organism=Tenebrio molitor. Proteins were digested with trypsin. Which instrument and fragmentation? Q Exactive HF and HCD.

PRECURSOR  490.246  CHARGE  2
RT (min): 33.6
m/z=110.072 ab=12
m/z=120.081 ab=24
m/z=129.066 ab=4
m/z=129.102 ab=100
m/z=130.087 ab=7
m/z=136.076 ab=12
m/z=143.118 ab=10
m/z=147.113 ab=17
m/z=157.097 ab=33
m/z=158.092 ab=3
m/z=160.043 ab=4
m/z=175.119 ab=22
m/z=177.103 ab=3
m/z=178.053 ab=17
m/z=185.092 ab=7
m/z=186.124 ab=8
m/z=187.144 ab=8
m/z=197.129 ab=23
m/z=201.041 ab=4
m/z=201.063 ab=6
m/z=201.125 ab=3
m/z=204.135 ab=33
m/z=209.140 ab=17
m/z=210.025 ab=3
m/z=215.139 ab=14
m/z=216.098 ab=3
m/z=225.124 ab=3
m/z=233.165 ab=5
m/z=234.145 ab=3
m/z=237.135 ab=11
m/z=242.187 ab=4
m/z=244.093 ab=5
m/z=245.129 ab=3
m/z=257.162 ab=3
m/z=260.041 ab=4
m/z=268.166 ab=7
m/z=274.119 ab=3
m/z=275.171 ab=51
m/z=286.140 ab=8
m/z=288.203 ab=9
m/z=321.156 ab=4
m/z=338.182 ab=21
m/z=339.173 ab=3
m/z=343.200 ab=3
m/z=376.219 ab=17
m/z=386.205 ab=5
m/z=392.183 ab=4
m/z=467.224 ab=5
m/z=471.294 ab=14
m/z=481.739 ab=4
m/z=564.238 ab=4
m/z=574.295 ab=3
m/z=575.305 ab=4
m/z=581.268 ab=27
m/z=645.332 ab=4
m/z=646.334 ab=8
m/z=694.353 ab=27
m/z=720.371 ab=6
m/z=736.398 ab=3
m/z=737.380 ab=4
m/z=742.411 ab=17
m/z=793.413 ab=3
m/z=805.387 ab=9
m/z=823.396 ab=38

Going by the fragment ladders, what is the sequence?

The precursor ion at m/z 490.246 carries charge 2+, so its neutral mass is 978.477 Da.

y series, C-terminal residue first, counted from water plus a proton (19.018):
y1 175.119: +156.101 = R
y2 338.182: +163.063 = Y
y3 467.224: +129.042 = E
y4 581.268: +114.044 = N
y5 694.353: +113.085 = L/I
y6 823.396: +129.043 = E
Subtracting the last y ion from MH+: 156.09 = a gap (could be R, or G + V, in either order)

Reading the b ions from the N-terminus, with a proton (1.007) as the start:
b ion 157.097: +156.090 = a gap (could be R, or G + V, in either order)
b ion 286.140: +129.043 = E

Combined: [gap 156.090]ELNEYR. These steps give only the mass of each gap. L stands for leucine or isoleucine, which have the same mass.

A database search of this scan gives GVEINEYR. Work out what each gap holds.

156.090 = GV (calculated 156.090)
The peptide's calculated mass is 978.477 Da.

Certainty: 99%
Peak labels: y1 175.119; y2 338.182; y3 467.224; y4 581.268; y5 694.353; y6 823.396; b2 157.097; b3 286.140; y1-NH3 158.092; y2-NH3 321.156; y4-NH3 564.238; a2 129.102; int. NE-CO 216.098; int. NE 244.093; imm. Y 136.076